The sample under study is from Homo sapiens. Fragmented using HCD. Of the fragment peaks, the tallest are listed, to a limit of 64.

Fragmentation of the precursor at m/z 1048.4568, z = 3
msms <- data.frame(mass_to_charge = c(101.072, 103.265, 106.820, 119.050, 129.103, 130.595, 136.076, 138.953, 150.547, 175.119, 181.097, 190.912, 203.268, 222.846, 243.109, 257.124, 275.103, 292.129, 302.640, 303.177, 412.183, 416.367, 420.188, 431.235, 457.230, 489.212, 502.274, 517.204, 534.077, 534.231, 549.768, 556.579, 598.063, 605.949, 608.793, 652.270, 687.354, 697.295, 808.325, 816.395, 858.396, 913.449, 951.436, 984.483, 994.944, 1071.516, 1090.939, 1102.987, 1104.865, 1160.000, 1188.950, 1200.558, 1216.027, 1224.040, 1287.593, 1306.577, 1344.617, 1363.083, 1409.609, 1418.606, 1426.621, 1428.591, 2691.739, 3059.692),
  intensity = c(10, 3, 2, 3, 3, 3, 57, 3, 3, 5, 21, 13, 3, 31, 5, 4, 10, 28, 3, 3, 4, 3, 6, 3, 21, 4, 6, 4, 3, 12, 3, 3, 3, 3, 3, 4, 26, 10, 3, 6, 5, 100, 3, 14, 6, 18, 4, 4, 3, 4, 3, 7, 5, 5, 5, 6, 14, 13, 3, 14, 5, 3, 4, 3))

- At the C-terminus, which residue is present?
  Arginine, symbol R.

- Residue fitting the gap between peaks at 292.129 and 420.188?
  Delta = 128.059; match: glutamine (Q) (residue mass 128.059).

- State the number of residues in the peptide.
  28 residues long.

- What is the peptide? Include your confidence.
  YQQNYQNSESGEKNEGSESAPEGQAQQR
P(correct): 99%

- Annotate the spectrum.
  101.072 (imm(Q)), 136.076 (imm(Y)), 175.119 (y1), 243.109 (internal-QN), 257.124 (internal-QQ), 275.103 (b2-NH3), 292.129 (b2), 303.177 (y2), 412.183 (internal-PEGQ), 420.188 (b3), 431.235 (y3), 457.230 (y8²⁺), 502.274 (y4), 517.204 (b4-NH3), 534.231 (b4), 687.354 (y6), 697.295 (b5), 808.325 (b6-NH3), 816.395 (y7), 858.396 (y16²⁺), 913.449 (y8), 951.436 (y18²⁺), 984.483 (y9), 994.944 (y19²⁺), 1071.516 (y10), 1102.987 (y21²⁺), 1160.000 (y22²⁺), 1200.558 (y11), 1224.040 (y23²⁺), 1287.593 (y12), 1344.617 (y13), 1426.621 (y26²⁺)

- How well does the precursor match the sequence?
  Error +0.8 ppm vs. calculated m/z 1048.4559.

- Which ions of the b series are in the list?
  b2, b3, b4 and b5.